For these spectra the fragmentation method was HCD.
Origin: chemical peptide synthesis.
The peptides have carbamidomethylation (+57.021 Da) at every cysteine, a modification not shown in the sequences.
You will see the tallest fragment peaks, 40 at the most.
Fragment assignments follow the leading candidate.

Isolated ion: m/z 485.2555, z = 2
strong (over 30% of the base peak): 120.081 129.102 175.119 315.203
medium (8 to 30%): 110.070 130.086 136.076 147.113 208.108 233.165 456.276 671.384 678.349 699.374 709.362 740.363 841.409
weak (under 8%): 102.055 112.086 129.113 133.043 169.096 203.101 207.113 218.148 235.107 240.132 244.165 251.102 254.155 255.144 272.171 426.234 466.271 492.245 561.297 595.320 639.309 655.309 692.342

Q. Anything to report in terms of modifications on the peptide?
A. Modifications to report: none.

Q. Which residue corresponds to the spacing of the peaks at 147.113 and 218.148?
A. Measured gap 71.035 versus residue mass 71.037: a match to alanine (A).

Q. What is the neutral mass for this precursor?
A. 968.496 Da, from (m/z − 1.00728) × 2.

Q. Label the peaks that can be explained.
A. 102.055 imm E, 129.102 y1-H2O, 130.086 y1-NH3, 136.076 imm Y, 147.113 y1, 218.148 y2, 315.203 y3, 426.234 y4-H2O, 655.309 b5, 678.349 y6, 841.409 y7

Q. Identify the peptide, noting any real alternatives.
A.
  KYAYEPAK (99%)